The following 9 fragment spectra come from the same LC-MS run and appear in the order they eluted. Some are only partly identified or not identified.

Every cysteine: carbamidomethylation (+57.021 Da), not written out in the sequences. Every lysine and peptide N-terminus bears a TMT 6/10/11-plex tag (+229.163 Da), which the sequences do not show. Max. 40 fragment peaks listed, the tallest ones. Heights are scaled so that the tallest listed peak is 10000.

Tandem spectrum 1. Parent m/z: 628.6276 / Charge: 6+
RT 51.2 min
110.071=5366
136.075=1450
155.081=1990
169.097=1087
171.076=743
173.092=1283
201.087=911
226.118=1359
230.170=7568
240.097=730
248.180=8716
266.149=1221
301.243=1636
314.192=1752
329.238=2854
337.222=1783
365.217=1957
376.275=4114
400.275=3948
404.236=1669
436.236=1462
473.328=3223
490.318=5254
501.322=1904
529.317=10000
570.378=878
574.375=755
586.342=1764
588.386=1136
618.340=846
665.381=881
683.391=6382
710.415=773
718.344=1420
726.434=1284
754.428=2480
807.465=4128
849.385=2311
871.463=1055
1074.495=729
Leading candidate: none found
Observed mass: 3765.722 Da

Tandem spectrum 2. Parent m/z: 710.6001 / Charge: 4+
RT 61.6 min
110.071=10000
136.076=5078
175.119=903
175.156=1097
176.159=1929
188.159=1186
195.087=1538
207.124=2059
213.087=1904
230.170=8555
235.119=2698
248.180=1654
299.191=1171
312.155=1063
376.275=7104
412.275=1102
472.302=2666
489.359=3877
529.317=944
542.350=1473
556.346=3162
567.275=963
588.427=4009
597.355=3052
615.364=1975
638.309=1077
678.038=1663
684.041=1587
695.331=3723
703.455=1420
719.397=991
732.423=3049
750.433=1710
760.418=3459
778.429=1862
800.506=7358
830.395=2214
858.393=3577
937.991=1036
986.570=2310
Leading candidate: S(ph)LGAGYPHGNGSPGPGHGEPDVLK with an M+1 precursor - high, 90%
Chemical formula: C116[13C]8H191N32[15N]2O40P
Bonds covered: 10 of 23
Observed mass: 2838.371 Da (M+1 peak)
Order not shown by the fragments: S1-G3, P7-H17, G18-E19
Labelled peaks: 110.071 -> imm(H), 136.076 -> imm(Y), 195.087 -> HG internal, 207.124 -> PH-28 internal, 213.087 -> PD internal, 230.170 -> whole tag, 235.119 -> PH internal, 312.155 -> PDV internal, 376.275 -> y1, 412.275 -> b2-98, 489.359 -> y2, 567.275 -> b3, 588.427 -> y3, 597.355 -> b5-98, 638.309 -> b4, 695.331 -> b5, 703.455 -> y4, 760.418 -> b6-98, 800.506 -> y5, 830.395 -> a6, 858.393 -> b6, 986.570 -> y7

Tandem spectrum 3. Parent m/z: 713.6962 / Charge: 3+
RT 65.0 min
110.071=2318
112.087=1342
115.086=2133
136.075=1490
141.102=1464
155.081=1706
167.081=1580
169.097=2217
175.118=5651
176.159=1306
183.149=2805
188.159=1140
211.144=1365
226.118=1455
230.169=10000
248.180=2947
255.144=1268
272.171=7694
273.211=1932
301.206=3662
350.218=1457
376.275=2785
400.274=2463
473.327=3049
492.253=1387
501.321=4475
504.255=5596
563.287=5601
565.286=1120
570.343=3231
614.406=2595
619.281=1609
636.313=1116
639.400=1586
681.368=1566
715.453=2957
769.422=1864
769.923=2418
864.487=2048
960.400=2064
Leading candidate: AVTITPLRPEDDYS(ph)PR - very high, 99%
Chemical formula: C88[13C]4H149N23[15N]O32P
Bonds covered: 8 of 15
Observed mass: 2138.067 Da
Order not shown by the fragments: P6-D12, Y13-S14
Labelled peaks: 112.087 -> imm(R-17), 136.075 -> imm(Y), 175.118 -> y1, 183.149 -> PL-28 internal, 211.144 -> PL internal, 230.169 -> whole tag, 255.144 -> y2-17, 272.171 -> y2, 273.211 -> a1, 301.206 -> b1, 400.274 -> b2, 473.327 -> a3, 501.321 -> b3, 504.255 -> y4-98, 614.406 -> b4, 619.281 -> y5-98, 715.453 -> b5, 769.422 -> b12(2+), 769.923 -> b12(2+) isotope, 960.400 -> y8-98

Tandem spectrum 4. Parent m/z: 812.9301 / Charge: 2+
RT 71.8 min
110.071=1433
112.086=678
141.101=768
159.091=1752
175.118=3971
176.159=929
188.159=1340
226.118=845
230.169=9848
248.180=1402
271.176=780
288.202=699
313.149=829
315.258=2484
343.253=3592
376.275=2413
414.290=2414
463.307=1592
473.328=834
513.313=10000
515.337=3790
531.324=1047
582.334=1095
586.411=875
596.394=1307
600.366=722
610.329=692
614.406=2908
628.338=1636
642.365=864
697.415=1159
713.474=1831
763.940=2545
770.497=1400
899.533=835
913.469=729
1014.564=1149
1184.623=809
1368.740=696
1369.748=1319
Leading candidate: LATVVGEN(deam)GS(ph)VLR - high, 90%
Chemical formula: C64[13C]4H119N17[15N]O25P
Bonds covered: 10 of 12
Observed mass: 1623.846 Da
Order not shown by the fragments: G9-V11
Labelled peaks: 112.086 -> imm(R-17), 175.118 -> y1, 230.169 -> whole tag, 271.176 -> y2-17, 288.202 -> y2, 315.258 -> a1, 343.253 -> b1, 414.290 -> b2, 513.313 -> y5-98, 515.337 -> b3, 586.411 -> a4, 596.394 -> b4-18, 614.406 -> b4, 628.338 -> y6-98, 713.474 -> b5, 763.940 -> parent-98(2+), 770.497 -> b6, 899.533 -> b7, 913.469 -> y9-98, 1014.564 -> b8, 1184.623 -> y12-98

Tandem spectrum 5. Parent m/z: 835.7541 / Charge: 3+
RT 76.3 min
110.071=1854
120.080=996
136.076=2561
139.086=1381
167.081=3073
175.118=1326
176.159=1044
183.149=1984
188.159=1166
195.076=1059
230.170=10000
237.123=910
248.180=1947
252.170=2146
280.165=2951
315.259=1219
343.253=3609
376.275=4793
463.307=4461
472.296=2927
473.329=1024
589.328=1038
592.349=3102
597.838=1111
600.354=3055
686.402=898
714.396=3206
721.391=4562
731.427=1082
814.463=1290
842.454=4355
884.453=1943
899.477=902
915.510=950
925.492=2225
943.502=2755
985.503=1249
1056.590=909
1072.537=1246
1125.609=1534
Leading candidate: LEQNQTIS(ph)PLSTYEESK - very high, 99%
Chemical formula: C100[13C]8H176N23[15N]2O40P
Bonds covered: 14 of 16
Observed mass: 2504.240 Da
Order not shown by the fragments: S8-L10
Labelled peaks: 136.076 -> imm(Y), 230.170 -> whole tag, 315.259 -> a1, 343.253 -> b1, 376.275 -> y1, 463.307 -> y2, 472.296 -> b2, 592.349 -> y3, 600.354 -> b3, 686.402 -> a4, 714.396 -> b4, 721.391 -> y4, 814.463 -> a5, 842.454 -> b5, 884.453 -> y5, 915.510 -> a6, 925.492 -> b6-18, 943.502 -> b6, 985.503 -> y6, 1056.590 -> b7, 1072.537 -> y7, 1125.609 -> b8-98

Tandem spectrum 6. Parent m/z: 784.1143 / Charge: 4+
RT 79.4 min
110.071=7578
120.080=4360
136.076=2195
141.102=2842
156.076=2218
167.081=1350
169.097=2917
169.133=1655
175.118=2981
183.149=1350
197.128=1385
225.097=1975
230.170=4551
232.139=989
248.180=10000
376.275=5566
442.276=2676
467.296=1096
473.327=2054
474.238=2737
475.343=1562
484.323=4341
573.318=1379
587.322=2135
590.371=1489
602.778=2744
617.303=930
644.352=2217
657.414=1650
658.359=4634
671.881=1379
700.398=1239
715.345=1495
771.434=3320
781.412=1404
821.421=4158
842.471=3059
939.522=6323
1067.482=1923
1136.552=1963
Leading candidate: EDLAYMN(deam)HIMVS(ph)VSPPEEHAMPIGR - high, 85%; something else - very low, 15%
Chemical formula: C130[13C]4H211N33[15N]O44PS3
Bonds covered: 14 of 24
Observed mass: 3132.428 Da
Order not shown by the fragments: E1-D2, M6-N7, I9-S14, P16-E18, P22-I23
Labelled peaks: 110.071 -> imm(H), 136.076 -> imm(Y), 175.118 -> y1, 230.170 -> whole tag, 232.139 -> y2, 442.276 -> y4, 474.238 -> b2, 573.318 -> y5, 587.322 -> b3, 602.778 -> b8(2+), 617.303 -> y11(2+), 644.352 -> y6, 658.359 -> b4, 781.412 -> y7, 821.421 -> b5, 1067.482 -> b7, 1136.552 -> y10

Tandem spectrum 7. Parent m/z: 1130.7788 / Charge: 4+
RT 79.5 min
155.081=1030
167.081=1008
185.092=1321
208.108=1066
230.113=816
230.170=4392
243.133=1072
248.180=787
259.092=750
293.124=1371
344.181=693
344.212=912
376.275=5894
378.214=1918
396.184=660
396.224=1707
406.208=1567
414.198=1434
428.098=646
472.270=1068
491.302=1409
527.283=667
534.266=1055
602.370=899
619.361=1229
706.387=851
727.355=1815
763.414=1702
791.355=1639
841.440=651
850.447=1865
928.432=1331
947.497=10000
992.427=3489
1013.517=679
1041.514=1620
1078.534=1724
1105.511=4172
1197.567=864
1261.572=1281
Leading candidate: NQM(ox)GDSNISS(ph)PGLQPSTQLSNLGSTETLEEMPSGSQDK with an M+1 precursor - low, 45%; NQM(ox)GDSNIS(ph)SPGLQPSTQLSNLGSTETLEEMPSGSQDK with an M+1 precursor - very low, 10%; NQM(ox)GDSNISS(ph)PGLQPSTQLSN(deam)LGSTETLEEMPSGSQDK - very low, 10%; something else - very low, 35%
Observed mass: 4519.086 Da (M+1 peak)
Labelled peaks (best match): 155.081 -> PG internal, 167.081 -> PS-18 internal, 185.092 -> PS internal, 230.113 -> TQ internal, 230.170 -> whole tag, 243.133 -> LE internal, 259.092 -> EE internal, 344.181 -> ETL internal, 344.212 -> b1, 376.275 -> y1, 396.224 -> PGLQ internal, 414.198 -> QPST internal, 472.270 -> b2, 491.302 -> y2, 527.283 -> PSTQL internal, 619.361 -> y3, 706.387 -> y4, 727.355 -> b5-64, 763.414 -> y5, 791.355 -> b5, 850.447 -> y6, 928.432 -> b7-64, 947.497 -> y7, 992.427 -> b7, 1041.514 -> b8-64, 1078.534 -> y8, 1105.511 -> b8, 1261.572 -> b10-98

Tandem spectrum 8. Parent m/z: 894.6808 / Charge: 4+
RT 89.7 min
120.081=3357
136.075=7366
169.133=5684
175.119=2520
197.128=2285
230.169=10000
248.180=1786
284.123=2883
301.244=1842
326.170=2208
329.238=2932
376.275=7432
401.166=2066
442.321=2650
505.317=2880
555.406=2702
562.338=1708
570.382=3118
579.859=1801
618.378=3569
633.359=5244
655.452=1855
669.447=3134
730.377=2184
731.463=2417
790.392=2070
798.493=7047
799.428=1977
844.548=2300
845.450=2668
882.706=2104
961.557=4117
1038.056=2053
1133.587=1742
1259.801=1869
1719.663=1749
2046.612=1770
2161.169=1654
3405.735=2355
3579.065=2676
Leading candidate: VLLNEYNGIDLPVENPADGTRS(ph)PS(ph)PCK with an M+2 precursor - moderate, 65%; VLLNEYN(deam)GIDLPVENPADGT(ph)RS(ph)PSPCK with an M+1 precursor - very low, 10%; VLLNEYNGIDLPVENPADGT(ph)RSPS(ph)PCK with an M+2 precursor - very low, 10%
Observed mass: 3574.694 Da (M+2 peak)
Labelled peaks (best match): 136.075 -> imm(Y), 230.169 -> whole tag, 284.123 -> PAD internal, 301.244 -> a1, 326.170 -> DLP internal, 329.238 -> b1, 376.275 -> y1, 442.321 -> b2, 555.406 -> b3, 633.359 -> y3, 669.447 -> b4, 798.493 -> b5, 799.428 -> y5-98, 961.557 -> b6

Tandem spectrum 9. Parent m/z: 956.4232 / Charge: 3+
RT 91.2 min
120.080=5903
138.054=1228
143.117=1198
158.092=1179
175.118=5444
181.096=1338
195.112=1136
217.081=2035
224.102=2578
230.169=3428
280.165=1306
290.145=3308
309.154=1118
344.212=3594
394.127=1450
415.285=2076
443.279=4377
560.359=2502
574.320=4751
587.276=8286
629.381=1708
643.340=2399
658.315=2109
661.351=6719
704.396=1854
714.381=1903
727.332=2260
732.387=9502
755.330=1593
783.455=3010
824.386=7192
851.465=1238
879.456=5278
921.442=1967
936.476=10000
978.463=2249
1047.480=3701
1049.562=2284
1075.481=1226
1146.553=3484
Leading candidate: NVM(ox)S(ph)AFGLTDDQVSGPPS(ph)APAEDR with an M+1 precursor - moderate, 65%; NVM(ox)SAFGLTDDQVS(ph)GPPS(ph)APAEDR with an M+1 precursor - very low, 15%; something else - very low, 20%
Observed mass: 2866.248 Da (M+1 peak)
Labelled peaks (best match): 120.080 -> imm(F), 158.092 -> y1-17, 175.118 -> y1, 230.169 -> whole tag, 290.145 -> y2, 344.212 -> b1, 415.285 -> a2, 443.279 -> b2, 587.276 -> y5, 658.315 -> y6, 727.332 -> y7-98, 824.386 -> y8-98, 921.442 -> y9-98, 978.463 -> y10-98

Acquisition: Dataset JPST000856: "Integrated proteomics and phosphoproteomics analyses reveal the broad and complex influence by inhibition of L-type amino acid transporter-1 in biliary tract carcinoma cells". Biological source: Homo sapiens. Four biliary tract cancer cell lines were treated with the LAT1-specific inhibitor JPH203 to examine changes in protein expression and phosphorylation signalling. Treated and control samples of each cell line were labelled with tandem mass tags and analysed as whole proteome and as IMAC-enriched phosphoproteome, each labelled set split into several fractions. Sample details: strain: KKU-213; material: biliary tract cancer cells; extract: IMAC phosphopeptide enrichment. Cleavage enzyme: trypsin. Acquisition instrument: Q Exactive.